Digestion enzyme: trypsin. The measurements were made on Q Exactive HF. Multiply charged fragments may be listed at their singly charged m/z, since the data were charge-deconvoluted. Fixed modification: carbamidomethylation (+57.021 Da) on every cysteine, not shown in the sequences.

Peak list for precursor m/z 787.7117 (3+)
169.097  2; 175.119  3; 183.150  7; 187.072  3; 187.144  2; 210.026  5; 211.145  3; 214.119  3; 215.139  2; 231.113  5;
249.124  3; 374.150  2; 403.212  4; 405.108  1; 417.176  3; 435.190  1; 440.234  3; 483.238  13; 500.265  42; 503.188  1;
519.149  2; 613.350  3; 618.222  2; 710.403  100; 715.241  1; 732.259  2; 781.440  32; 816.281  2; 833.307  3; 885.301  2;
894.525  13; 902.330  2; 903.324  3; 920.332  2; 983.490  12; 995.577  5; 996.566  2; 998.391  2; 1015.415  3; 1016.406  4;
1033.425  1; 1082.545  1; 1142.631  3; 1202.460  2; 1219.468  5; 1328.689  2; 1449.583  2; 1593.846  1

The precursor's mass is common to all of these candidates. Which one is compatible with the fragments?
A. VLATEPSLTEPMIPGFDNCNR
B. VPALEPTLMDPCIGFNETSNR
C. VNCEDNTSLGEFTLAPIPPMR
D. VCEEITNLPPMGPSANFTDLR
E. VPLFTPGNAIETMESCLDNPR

The answer is C, VNCEDNTSLGEFTLAPIPPMR.

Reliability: secure
Ion assignments:
169.097  int. AP
175.119  y1
183.150  int. PI-28
187.072  int. GE
187.144  int. TL-28
211.145  int. PI
214.119  b2
215.139  int. TL
231.113  int. FT-18
249.124  int. FT
374.150  b3
403.212  y3
405.108  int. CED
435.190  int. GEFT
483.238  y4-17
500.265  y4
503.188  b4
519.149  int. NCED
613.350  y5
618.222  b5
710.403  y6
715.241  b6-17
732.259  b6
781.440  y7
816.281  b7-17
833.307  b7
894.525  y8
902.330  b8-18
903.324  b8-17
920.332  b8
995.577  y9
1015.415  b9-18
1016.406  b9-17
1033.425  b9
1142.631  y10
1202.460  b11-17
1328.689  y12
1449.583  b13-18